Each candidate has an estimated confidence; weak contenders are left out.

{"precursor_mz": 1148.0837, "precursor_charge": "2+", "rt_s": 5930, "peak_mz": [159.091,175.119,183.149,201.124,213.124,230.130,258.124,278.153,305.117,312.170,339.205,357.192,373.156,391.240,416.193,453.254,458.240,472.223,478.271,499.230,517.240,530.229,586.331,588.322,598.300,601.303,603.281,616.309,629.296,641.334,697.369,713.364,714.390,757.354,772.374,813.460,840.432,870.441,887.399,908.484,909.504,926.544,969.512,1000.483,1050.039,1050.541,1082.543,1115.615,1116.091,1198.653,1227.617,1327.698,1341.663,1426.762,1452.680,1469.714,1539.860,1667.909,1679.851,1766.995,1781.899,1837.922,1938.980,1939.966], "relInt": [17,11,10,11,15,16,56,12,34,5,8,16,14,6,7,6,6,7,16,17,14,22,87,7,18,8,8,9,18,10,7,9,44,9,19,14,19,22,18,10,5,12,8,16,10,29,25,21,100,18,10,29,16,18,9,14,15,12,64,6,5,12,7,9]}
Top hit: WAVTGTPIQNNLLDMYSLMK
Match probability: 99%
PTMs: none | Chemical formula: C103H163N25O30S2 | Calculated monoisotopic mass: 2294.1439 Da | Precursor mass error: +3.9 ppm | Bonds covered: 15 of 19 | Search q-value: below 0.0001 | Protein: Transcription termination factor 2 (Ttf2, Q5NC05) | Precursor neutral mass: 2294.153 Da | Residues the ladder does not order: W1-A2, G5-T6, N11-L12, M19-K20
Ions assigned: 278.153 [y2], 391.240 [y3], 478.271 [y4], 641.334 [y5], 772.374 [y6], 887.399 [y7], 1000.483 [y8], 1227.617 [y10], 1341.663 [y11], 1469.714 [y12], 1679.851 [y14], 840.432 [y14(2+)], 1837.922 [y16], 1938.980 [y17], 258.124 [b2], 357.192 [b3], 458.240 [b4], 616.309 [b6], 713.364 [b7], 1452.680 [y12-NH3], 598.300 [b6-H2O], 1050.541 [b10-H2O], 230.130 [a2], 339.205 [PIQ internal], 159.091 [W immonium]

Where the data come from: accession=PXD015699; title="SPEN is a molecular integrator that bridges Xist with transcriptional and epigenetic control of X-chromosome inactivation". The sample was taken from Mus musculus. Sample conditions: material: nuclear extract; extract: GFP-trap immunoprecipitate. The digest was prepared with trypsin. Mass spectrometer Q Exactive HF-X, fragmentation HCD.